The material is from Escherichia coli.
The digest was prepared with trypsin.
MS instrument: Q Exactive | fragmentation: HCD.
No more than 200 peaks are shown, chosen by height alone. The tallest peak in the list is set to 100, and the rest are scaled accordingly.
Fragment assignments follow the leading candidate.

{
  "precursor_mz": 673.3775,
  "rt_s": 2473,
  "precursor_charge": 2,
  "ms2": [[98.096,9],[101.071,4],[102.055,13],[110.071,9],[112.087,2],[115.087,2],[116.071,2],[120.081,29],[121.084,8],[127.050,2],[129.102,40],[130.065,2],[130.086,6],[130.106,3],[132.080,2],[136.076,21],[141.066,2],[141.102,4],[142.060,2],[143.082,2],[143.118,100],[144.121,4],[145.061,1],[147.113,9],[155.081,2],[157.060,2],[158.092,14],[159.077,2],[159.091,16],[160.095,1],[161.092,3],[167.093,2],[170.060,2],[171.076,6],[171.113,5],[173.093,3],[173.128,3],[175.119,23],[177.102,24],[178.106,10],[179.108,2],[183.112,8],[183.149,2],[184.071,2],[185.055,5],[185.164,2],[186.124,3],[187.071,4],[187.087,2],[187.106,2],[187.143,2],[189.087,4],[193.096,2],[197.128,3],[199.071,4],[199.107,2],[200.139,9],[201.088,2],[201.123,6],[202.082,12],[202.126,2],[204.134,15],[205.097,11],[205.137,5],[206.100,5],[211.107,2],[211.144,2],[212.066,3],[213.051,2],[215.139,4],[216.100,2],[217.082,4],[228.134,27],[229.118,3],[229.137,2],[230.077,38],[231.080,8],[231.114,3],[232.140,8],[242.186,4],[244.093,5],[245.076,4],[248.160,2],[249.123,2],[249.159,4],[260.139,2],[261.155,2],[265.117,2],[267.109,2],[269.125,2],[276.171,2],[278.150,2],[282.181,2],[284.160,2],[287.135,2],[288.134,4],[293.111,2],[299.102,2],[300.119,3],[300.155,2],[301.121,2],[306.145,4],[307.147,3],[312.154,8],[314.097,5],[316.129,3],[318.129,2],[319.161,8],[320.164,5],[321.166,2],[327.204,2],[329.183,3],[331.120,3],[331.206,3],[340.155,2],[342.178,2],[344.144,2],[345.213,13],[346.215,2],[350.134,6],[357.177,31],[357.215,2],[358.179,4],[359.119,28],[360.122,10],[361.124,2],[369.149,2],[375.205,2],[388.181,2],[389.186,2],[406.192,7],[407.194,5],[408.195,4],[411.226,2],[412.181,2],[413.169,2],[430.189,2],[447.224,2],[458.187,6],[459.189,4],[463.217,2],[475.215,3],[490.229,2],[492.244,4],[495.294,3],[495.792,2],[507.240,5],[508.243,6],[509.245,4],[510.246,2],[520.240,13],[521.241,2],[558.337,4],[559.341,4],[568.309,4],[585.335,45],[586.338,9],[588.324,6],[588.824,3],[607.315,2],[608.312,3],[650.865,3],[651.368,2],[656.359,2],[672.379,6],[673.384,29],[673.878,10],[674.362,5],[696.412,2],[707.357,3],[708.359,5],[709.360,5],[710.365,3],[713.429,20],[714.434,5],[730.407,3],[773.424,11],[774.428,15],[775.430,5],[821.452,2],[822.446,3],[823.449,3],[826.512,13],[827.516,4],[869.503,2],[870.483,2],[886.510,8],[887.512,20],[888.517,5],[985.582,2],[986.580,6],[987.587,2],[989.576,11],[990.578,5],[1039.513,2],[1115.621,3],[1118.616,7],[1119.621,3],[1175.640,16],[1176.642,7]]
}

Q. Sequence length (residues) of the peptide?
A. 11 residues.

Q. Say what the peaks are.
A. 143.118 a(1) | 585.335 y(5) | 357.177 b(3) | 228.134 b(2) | 175.119 y(1) | 136.076 Y immonium | 713.429 y(6) | 1175.640 y(10) | 158.092 y(1)-NH3 | 826.512 y(7) | 102.055 E immonium | 520.240 b(4) | 989.576 y(8) | 200.139 a(2) | 586.338 y(5) 13C | 1118.616 y(9) | 1176.642 y(10) 13C | 350.134 int GEY | 588.324 y(10)^2 | 171.113 b(1) | 714.434 y(6) 13C | 990.578 y(8) 13C | 492.244 a(4) | 358.179 b(3) 13C | 144.121 a(1) 13C | 827.516 y(7) 13C | 568.309 y(5)-NH3 | 588.824 y(10)^2 13C | 329.183 a(3) | 1119.621 y(9) 13C | 495.294 y(8)^2 | 112.087 R-NH3 immonium | 521.241 b(4) 13C | 282.181 int PLA | 463.217 int GEYL | 411.226 int PLAE | 229.137 b(2) 13C | 357.215 y(6)^2 | 495.792 y(8)^2 13C | 287.135 y(2)-NH3

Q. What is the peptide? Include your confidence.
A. [Carbamidomethyl]-LGEYLKPLAER
Assignment confidence: 0.85

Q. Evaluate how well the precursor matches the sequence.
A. Compared with the calculated m/z (673.3774), the error amounts to +0.2 ppm.

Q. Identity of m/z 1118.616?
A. You are looking at y(9) at m/z 1118.616, which corresponds to the last 9 residues (EYLKPLAER), charge 1+.

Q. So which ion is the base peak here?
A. m/z 143.118 is labelled a(1), which refers to the first residue (L), charge 1+, minus CO.

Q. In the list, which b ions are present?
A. b1, b2, b3 and b4.